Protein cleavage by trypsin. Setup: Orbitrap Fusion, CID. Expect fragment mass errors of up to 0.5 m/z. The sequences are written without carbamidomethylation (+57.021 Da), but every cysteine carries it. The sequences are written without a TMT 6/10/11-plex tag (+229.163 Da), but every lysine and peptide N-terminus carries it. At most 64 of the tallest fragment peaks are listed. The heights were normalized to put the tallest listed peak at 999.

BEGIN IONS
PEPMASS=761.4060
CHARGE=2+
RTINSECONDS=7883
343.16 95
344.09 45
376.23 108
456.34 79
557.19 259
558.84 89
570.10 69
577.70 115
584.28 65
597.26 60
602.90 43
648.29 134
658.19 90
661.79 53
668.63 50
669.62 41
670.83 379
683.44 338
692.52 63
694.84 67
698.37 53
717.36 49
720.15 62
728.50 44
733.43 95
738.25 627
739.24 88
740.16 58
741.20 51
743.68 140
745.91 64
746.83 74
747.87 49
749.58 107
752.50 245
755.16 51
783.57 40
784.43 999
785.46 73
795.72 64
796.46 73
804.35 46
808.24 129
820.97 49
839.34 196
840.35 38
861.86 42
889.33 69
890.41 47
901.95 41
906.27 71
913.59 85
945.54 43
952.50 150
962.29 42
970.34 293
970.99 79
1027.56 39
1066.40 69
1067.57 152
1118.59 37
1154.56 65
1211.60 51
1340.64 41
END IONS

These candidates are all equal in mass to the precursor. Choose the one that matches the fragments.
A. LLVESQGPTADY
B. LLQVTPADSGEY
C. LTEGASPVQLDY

(B)
Ion types: b and y; matched: 5 for A, 14 for B and 3 for C.

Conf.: very high
Peak labels:
* 343.16 = b1
* 456.34 = b2
* 570.10 = y5
* 584.28 = b3
* 683.44 = b4
* 720.15 = y7-H2O
* 738.25 = y7
* 739.24 = y7 13C
* 752.50 = precursor-H2O²⁺
* 784.43 = b5
* 785.46 = b5 13C
* 839.34 = y8
* 840.35 = y8 13C
* 952.50 = b7
* 1066.40 = y10
* 1067.57 = b8
* 1154.56 = b9
* 1211.60 = b10
* 1340.64 = b11